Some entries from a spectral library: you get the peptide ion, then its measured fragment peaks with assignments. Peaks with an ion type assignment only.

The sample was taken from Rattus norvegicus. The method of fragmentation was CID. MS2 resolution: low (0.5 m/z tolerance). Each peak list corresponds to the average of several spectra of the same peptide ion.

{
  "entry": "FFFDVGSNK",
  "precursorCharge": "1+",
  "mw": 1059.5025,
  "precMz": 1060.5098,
  "mz": [387.20, 405.30, 406.30, 486.20, 504.30, 505.30, 557.10, 558.20, 619.30, 620.30, 628.30, 656.20, 713.30, 766.30, 767.30, 782.30, 783.30, 800.20, 914.30, 1042.30, 1043.40],
  "rel_int": [11, 37, 5, 9, 73, 12, 13, 4, 24, 8, 8, 18, 10, 30, 9, 13, 5, 12, 11, 86, 100],
  "annotation": ["y4-H2O", "y4", "y4 13C", "y5-H2O", "y5", "y5 13C", "b4", "b4 13C", "y6", "y6 13C", "a5", "b5", "b6", "y7", "y7 13C", "b7-H2O", "b7-H2O 13C", "b7", "b8", "precursor-H2O", "precursor-NH3"]
}
Confidence in the match: firm, 99%

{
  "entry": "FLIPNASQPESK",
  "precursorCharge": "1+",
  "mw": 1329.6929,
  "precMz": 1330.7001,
  "mz": [460.30, 853.40, 871.40, 939.40, 940.50, 957.40, 1070.60, 1079.50, 1312.60],
  "rel_int": [9, 7, 17, 11, 12, 100, 14, 2, 28],
  "annotation": ["y4", "b8-H2O", "b8", "y9-H2O", "a9 or y9-NH3", "y9", "y10", "b10-H2O", "precursor-H2O"]
}
Confidence in the match: firm, 99%